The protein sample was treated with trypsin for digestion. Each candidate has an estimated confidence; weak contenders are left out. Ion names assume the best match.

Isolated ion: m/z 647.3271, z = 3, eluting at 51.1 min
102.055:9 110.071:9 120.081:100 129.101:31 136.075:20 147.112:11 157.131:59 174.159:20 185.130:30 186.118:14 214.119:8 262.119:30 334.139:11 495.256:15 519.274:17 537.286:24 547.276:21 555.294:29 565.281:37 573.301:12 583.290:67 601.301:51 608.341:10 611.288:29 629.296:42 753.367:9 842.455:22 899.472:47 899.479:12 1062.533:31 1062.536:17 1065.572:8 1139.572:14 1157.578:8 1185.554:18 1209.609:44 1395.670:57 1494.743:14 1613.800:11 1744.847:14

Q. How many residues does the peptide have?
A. It has 17 residues.

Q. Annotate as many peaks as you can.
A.
147.112,y1
495.256,y4
608.341,y5
842.455,y7
899.472,y8
1062.536,y9
1209.609,y10
1395.670,y12
1494.743,y13
185.130,b2
129.101,y1-H2O
157.131,a2
214.119,internal-NV
262.119,internal-FN
334.139,internal-GEF
102.055,imm E
110.071,imm H
120.081,imm F
136.075,imm Y

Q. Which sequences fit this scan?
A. ALFNVGEFYGPHLANYK
Confidence: 99%

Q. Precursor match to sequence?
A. Compared with the calculated m/z (647.3282), the error amounts to -1.7 ppm.

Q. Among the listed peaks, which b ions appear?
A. b2.